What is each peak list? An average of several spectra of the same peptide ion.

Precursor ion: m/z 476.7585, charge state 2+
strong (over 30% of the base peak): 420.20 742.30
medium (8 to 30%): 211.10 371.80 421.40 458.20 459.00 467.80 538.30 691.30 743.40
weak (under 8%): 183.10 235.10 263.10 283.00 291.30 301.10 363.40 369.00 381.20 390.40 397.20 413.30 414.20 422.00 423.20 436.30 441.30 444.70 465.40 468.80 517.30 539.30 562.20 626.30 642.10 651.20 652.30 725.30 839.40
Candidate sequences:
  IPPQPEGSK: 99%
Monoisotopic mass: 951.5025 Da
Backbone bonds with an ion: 5 of 8
Organism: Schizosaccharomyces pombe
Residues the ladder does not order: P3-Q4, G7-K9
Assignments: a2 183.10, b2 211.10, y3 291.30, y7++ 371.80, y4 420.20, y4 13C 421.40, b4 436.30, prec-H2O++ 467.80, y5 517.30, a7 691.30, y7-NH3 725.30, y7 742.30, y7 13C 743.40, y8 839.40

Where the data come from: Sample source (organism): Schizosaccharomyces pombe. The experiment used CID for fragmentation. Fragment tolerance: 0.5 m/z.